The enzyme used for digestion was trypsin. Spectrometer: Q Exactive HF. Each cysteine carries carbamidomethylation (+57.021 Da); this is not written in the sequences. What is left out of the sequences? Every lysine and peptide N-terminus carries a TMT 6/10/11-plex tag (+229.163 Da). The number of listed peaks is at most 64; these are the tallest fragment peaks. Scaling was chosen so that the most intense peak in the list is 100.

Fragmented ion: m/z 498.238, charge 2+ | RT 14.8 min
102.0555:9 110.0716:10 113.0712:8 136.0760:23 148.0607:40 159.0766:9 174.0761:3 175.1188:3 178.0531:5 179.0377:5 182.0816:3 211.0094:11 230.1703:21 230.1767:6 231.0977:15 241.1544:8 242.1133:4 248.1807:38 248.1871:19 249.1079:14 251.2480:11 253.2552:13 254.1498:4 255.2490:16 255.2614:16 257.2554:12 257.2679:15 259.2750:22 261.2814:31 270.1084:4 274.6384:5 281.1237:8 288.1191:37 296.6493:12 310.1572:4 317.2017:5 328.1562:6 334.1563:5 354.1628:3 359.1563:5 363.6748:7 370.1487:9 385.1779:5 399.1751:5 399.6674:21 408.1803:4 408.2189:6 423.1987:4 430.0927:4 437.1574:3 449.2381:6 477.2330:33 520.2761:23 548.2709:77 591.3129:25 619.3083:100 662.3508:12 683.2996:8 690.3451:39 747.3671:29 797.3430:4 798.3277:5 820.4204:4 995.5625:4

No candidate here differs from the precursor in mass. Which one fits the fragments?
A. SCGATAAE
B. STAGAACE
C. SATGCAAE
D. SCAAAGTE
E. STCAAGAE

Candidate D.

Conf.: almost certain, 99%
Annotated peaks: Imm-E at 102.06, y1 at 148.06, int(GT) at 159.08, cleaved tag at 230.17, y2-18 at 231.10, y2 at 249.11, y3-18 at 288.12, b1 at 317.20, y4-18 at 359.16, a2 at 449.24, b2 at 477.23, a3 at 520.28, b3 at 548.27, a4 at 591.31, b4 at 619.31, a5 at 662.35, b5 at 690.35, b6 at 747.37